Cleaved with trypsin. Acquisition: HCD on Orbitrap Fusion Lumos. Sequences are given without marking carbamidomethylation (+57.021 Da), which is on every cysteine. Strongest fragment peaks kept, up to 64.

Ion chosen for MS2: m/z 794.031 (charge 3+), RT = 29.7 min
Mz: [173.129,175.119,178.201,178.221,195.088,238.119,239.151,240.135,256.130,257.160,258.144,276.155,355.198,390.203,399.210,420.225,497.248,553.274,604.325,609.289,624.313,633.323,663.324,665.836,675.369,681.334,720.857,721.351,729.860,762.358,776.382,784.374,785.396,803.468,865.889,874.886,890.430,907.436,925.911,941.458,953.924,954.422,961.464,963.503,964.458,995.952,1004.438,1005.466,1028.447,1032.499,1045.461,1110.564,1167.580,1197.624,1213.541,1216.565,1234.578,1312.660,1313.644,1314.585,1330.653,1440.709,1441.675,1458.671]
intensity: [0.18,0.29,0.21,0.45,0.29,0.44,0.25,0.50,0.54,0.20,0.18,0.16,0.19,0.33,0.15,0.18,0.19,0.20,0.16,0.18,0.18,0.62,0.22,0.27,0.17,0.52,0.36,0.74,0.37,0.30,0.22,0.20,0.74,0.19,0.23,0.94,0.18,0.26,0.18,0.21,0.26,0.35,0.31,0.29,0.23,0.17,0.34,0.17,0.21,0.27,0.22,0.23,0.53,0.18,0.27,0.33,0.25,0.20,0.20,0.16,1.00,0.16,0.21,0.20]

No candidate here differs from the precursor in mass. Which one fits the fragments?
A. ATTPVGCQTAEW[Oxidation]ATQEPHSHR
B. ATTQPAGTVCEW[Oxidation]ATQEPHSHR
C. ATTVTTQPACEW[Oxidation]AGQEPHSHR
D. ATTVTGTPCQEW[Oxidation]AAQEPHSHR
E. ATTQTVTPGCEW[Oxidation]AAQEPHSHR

The peptide is ATTVTGTPCQEW[Oxidation]AAQEPHSHR (D).

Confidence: 90%
What each peak is:
ion	m/z
y1	175.119
internal-VTG-H2O	240.135
b3-H2O	256.130
internal-VTG	258.144
b4-H2O	355.198
y3	399.210
y5	633.323
y6	762.358
y14-H2O²⁺	865.889
y14²⁺	874.886
y7	890.430
y16²⁺	953.924
y16²⁺ M+1	954.422
y8	961.464
y17²⁺	1004.438
y9	1032.499
y18-NH3²⁺	1045.461
y10-H2O	1216.565
y10	1234.578